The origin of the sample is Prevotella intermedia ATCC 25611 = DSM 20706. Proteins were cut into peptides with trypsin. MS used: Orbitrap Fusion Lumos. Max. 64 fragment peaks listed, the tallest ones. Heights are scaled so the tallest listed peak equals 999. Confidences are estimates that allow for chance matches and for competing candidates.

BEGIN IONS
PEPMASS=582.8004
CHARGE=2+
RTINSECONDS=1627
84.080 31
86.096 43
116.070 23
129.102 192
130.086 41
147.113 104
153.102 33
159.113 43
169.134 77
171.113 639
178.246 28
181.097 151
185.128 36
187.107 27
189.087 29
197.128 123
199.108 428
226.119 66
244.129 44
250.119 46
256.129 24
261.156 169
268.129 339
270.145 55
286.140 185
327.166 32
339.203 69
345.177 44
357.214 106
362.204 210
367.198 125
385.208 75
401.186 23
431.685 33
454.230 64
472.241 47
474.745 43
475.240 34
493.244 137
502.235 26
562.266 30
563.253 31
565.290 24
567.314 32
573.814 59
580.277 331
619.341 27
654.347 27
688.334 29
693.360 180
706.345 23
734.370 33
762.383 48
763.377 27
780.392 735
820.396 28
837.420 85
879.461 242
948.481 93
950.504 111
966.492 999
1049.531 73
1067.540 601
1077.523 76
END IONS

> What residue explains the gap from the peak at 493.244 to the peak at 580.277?
Here the gap is 87.033, a match for serine (S) with its residue mass of 87.032.

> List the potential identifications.
PTSVSLSMTNK - very high, 99%

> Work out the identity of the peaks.
966.492	y9
780.392	y7
171.113	a2
1067.540	y10
199.108	b2
268.129	b3-H2O
580.277	y5
879.461	y8
362.204	y3
129.102	y1-H2O
286.140	b3
693.360	y6
261.156	y2
181.097	b2-H2O
493.244	y4
367.198	b4-H2O
357.214	a4
147.113	y1
948.481	y9-H2O
385.208	b4
1049.531	y10-H2O
454.230	b5-H2O
762.383	y7-H2O
472.241	b5
345.177	y3-NH3
244.129	y2-NH3
86.096	immonium L/I
474.745	y9-H2O 2+
159.113	internal-SV-CO
130.086	y1-NH3
567.314	b6-H2O
84.080	immonium K-NH3
563.253	y5-NH3
562.266	y5-H2O
189.087	internal-TS
654.347	b7-H2O
187.107	internal-SV

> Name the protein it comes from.
Outer membrane protein Omp28 (CTM50_07785, A0A2D3NC08), residues 134 to 144 (other genes whose proteins hold it: 8).

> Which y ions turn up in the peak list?
y1, y2, y3, y4, y5, y6, y7, y8, y9 and y10.